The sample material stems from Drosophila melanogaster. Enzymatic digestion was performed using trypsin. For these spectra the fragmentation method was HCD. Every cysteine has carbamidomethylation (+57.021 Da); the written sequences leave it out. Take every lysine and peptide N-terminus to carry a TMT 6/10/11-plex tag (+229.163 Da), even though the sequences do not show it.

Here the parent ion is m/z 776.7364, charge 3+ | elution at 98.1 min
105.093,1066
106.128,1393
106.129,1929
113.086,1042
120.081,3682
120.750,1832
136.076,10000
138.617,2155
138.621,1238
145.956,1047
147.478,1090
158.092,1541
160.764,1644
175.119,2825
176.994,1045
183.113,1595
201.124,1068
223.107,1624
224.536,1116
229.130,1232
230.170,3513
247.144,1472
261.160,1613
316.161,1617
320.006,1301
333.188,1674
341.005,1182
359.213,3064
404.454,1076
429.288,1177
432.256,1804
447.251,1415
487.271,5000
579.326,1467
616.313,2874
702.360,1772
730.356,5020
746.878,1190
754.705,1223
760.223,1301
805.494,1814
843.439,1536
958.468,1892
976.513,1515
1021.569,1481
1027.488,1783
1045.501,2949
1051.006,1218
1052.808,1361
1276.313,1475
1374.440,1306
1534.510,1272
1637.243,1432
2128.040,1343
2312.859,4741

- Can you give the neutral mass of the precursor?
  That works out to 2327.187 Da: (m/z − 1.00728) × 3.

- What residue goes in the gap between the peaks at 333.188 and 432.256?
  The match is valine (V): gap 99.068, residue mass 99.068.

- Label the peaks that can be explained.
  175.119: y1, 333.188: y3, 432.256: y4, 579.326: y5, 805.494: y7, 1021.569: y9, 359.213: b1, 487.271: b2, 616.313: b3, 730.356: b4, 843.439: b5, 958.468: b6, 1045.501: b7, 158.092: y1-NH3, 229.130: y2-NH3, 316.161: y3-NH3, 1027.488: b7-H2O, 702.360: a4, 183.113: internal VT-H2O, 201.124: internal VT, 247.144: internal FV, 261.160: internal LF, 120.081: imm F, 136.076: imm Y, 230.170: cleaved tag

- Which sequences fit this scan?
  EQENLDSYVTDLLFVSAR
Probability: 99%
Runners-up: none